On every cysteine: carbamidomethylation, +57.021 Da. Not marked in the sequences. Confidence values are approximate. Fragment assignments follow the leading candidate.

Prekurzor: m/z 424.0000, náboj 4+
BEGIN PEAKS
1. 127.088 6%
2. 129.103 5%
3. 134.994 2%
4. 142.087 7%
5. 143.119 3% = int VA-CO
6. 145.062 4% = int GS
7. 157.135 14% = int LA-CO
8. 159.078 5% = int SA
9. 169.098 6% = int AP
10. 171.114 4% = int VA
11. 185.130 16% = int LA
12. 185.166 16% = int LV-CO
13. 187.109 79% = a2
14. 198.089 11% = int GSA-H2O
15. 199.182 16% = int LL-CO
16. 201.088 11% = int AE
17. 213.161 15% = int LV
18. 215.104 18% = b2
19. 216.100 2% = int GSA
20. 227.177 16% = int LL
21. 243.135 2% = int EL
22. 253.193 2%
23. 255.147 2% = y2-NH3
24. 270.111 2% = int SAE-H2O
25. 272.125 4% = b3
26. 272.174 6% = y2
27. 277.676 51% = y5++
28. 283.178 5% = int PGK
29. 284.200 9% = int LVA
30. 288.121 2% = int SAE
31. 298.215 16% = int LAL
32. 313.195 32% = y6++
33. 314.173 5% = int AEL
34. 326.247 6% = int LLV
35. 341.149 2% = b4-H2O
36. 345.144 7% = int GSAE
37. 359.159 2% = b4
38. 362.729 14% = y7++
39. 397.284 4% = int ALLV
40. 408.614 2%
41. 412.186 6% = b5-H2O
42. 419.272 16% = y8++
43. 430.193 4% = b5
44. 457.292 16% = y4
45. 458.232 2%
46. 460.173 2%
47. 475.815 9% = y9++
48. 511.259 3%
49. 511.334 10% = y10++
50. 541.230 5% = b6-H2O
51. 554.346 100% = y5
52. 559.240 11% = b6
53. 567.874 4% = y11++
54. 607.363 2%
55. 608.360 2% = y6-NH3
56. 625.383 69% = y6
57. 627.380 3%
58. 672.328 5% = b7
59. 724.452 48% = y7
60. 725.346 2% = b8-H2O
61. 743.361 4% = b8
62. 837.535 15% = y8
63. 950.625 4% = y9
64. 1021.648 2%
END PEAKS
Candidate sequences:
  DVGSAELALLVAPGKPR, 0.99
Theoretical neutral mass: 1691.9570 Da | Share of listed intensity explained: 95% | Bonds covered: 13 of 16 | Neutral mass: 1691.971 Da | Order not shown by the fragments: D1-V2, G14-K15, P16-R17

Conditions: Origin (species): Homo sapiens. Protein cleavage by trypsin. Fragmentation mode: HCD.